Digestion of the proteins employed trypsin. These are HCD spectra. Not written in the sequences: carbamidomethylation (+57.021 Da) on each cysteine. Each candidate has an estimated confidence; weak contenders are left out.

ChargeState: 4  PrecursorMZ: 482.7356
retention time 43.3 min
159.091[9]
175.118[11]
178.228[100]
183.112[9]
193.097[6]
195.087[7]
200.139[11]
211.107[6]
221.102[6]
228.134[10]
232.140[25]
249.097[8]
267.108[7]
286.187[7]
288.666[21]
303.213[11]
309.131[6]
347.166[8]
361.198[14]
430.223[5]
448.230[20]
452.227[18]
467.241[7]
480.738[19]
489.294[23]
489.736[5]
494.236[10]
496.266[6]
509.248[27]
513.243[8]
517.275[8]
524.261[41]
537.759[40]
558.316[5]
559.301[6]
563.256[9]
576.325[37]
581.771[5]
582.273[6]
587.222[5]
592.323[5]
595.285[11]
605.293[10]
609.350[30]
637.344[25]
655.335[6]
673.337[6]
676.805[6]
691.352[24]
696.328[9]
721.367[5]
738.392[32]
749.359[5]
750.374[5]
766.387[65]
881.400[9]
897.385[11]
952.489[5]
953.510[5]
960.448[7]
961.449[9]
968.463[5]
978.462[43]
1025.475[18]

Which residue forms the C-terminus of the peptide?
Lysine, K.

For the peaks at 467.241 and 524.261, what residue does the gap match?
That is a gap of 57.020, so it matches glycine (G) (residue mass 57.021).

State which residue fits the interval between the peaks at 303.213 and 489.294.
The gap amounts to 186.081; the matching residue is tryptophan (W) at residue mass 186.079.

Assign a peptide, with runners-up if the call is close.
RFYGIEHGGGYDSWRK [99%]

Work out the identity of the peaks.
y2 +RK at 303.213; y3 +W at 489.294; y4 +S at 576.325; y4(2+) at 288.666; y5 +D at 691.352; y8 +GGY at 968.463; y9 +G at 1025.475; y9(2+) at 513.243; y10(2+) +H at 581.771; b3 +RFY at 467.241; b4 +G at 524.261; b5 +I at 637.344; b6 +E at 766.387; b7(2+) +H at 452.227; b8(2+) +G at 480.738; b9(2+) +G at 509.248; b10(2+) +G at 537.759; b12(2+) +YD at 676.805; y2-NH3 at 286.187; y4-H2O at 558.316; y4-NH3 at 559.301; y5-H2O at 673.337; b6-NH3 at 749.359; a4 at 496.266; a5 at 609.350; a6 at 738.392; int(HG) at 195.087; int(EH-H2O) at 249.097; int(EH) at 267.108; int(HGGG) at 309.131; int(SWR) at 430.223; Imm-W at 159.091; y10(2+) iso1 at 582.273